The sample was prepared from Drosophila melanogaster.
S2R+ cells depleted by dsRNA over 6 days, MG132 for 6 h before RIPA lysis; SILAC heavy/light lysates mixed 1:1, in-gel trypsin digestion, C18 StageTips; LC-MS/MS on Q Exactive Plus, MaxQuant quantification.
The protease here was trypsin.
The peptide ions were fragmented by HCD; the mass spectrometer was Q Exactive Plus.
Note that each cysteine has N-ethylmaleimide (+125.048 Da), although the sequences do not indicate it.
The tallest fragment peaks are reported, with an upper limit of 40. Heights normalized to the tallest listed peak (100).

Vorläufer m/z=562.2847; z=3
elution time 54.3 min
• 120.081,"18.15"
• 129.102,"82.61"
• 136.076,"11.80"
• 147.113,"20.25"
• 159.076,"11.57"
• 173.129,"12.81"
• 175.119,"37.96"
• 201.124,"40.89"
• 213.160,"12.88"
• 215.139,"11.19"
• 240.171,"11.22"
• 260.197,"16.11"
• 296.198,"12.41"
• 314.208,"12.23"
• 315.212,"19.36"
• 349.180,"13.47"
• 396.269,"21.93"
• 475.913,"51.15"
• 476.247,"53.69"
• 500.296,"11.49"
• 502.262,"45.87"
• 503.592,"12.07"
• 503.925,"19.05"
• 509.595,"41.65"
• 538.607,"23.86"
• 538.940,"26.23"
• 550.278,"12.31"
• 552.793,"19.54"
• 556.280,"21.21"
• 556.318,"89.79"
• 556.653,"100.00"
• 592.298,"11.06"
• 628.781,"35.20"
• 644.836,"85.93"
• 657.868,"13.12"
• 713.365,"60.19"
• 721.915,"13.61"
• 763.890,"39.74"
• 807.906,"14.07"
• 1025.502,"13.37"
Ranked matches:
  ASTHYRPELQPTER (prob. 0.90)
PTMs: none
Elemental formula: C72H113N23O24
Error: -0.4 ppm
Explained intensity: 44%
Bonds covered: 6 of 13
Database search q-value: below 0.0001
Source protein: LD24616p (cno, Q95TT5)
Position in protein: 667-680
Protein's organism: Drosophila melanogaster
Neutral mass: 1683.832 Da
Order not fixed by the main ion series: Y5-Q10, P11-E13
Marked peaks: 136.076: immonium Y, 159.076: b2, 175.119: y1, 475.913: y11^3, 476.247: y8-H2O^2, 502.262: y4, 509.595: y12^3, 538.607: y13^3, 538.940: y13^3 M+1, 556.280: parent-H2O^3, 592.298: b10^2, 644.836: y10^2, 713.365: y11^2, 763.890: y12^2